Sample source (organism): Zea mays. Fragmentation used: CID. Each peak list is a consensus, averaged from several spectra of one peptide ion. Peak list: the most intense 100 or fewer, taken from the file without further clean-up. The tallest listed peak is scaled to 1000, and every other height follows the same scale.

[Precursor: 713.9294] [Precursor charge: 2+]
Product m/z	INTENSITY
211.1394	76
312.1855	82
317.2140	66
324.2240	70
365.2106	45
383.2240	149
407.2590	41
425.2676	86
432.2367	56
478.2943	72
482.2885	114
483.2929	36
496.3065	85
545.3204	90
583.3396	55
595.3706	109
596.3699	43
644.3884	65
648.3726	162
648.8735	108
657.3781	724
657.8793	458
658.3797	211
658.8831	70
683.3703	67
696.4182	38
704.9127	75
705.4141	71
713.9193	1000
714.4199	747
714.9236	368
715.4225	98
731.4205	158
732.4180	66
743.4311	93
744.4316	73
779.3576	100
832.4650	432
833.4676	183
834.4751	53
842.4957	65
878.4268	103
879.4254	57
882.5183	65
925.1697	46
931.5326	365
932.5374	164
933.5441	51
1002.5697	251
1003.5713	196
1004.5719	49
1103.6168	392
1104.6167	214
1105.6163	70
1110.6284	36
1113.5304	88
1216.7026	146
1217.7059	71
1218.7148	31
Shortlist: {"IPLTAVTSVIDGLK": 0.99}
Molecular formula: C65H115N15O20; Theoretical neutral mass: 1425.8443 Da
Fragment annotation: y3 (317.2140) | y4 (432.2367) | y5 (545.3204) | y6 (644.3884) | y7 (731.4205) | y8 (832.4650) | y9 (931.5326) | y10 (1002.5697) | y11 (1103.6168) | y12 (1216.7026) | y13^2+ (657.3781) | b2 (211.1394) | b3 (324.2240) | b4 (425.2676) | b5 (496.3065) | b6 (595.3706) | b7 (696.4182) | b9 (882.5183) | b11 (1110.6284) | y13-H2O^2+ (648.3726) | b4-H2O (407.2590) | b5-H2O (478.2943) | parent-H2O^2+ (704.9127) | parent^2+ (713.9193) | int PLT (312.1855) | int PLTA (383.2240) | int PLTAV (482.2885) | int PLTAVT (583.3396) | int PLTAV isotope (483.2929) | b6 isotope (596.3699) | y13-H2O^2+ isotope (648.8735) | y13^2+ isotope (657.8793) | y13^2+ 2nd isotope (658.3797) | y13^2+ 3rd isotope (658.8831) | parent-H2O^2+ isotope (705.4141) | parent^2+ isotope (714.4199) | parent^2+ 2nd isotope (714.9236) | parent^2+ 3rd isotope (715.4225) | y7 isotope (732.4180) | y8 isotope (833.4676) | y8 2nd isotope (834.4751) | y9 isotope (932.5374) | y9 2nd isotope (933.5441) | y10 isotope (1003.5713) | y10 2nd isotope (1004.5719) | y11 isotope (1104.6167) | y11 2nd isotope (1105.6163) | y12 isotope (1217.7059) | y12 2nd isotope (1218.7148)